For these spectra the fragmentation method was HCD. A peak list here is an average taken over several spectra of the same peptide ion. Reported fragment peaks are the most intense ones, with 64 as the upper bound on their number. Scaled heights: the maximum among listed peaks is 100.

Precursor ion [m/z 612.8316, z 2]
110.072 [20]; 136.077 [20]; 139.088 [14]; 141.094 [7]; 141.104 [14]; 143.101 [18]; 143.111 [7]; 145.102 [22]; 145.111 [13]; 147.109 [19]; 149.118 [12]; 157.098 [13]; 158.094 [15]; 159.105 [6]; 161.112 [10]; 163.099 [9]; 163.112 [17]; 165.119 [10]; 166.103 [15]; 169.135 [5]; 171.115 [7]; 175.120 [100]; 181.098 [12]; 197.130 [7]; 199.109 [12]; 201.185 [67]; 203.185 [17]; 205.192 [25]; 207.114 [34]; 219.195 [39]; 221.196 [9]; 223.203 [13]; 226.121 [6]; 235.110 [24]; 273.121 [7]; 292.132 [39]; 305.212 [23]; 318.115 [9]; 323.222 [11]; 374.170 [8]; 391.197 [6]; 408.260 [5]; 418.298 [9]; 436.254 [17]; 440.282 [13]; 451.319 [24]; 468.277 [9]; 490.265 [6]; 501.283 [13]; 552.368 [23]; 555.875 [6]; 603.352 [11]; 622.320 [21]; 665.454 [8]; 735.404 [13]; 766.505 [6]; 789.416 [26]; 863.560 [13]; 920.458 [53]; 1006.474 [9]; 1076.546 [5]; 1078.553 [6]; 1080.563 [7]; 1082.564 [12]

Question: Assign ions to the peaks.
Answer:
175.120 y_1+
391.197 y_3+
490.265 y_4+
603.352 y_5+
789.416 y_7+
436.254 b_1+
622.320 b_3+
735.404 b_4+
158.094 y_1-NH3+
273.121 y_2-NH3+
374.170 y_3-NH3+
408.260 a_1+
305.212 cleaved tag

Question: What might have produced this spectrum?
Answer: [iTRAQ8plex]-MGEIVTDR
ID confidence: 0.99

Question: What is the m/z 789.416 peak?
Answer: m/z 789.416: y_7+, the last 7 residues (GEIVTDR), charge 1+.

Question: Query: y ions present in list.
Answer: y1, y3, y4, y5 and y7.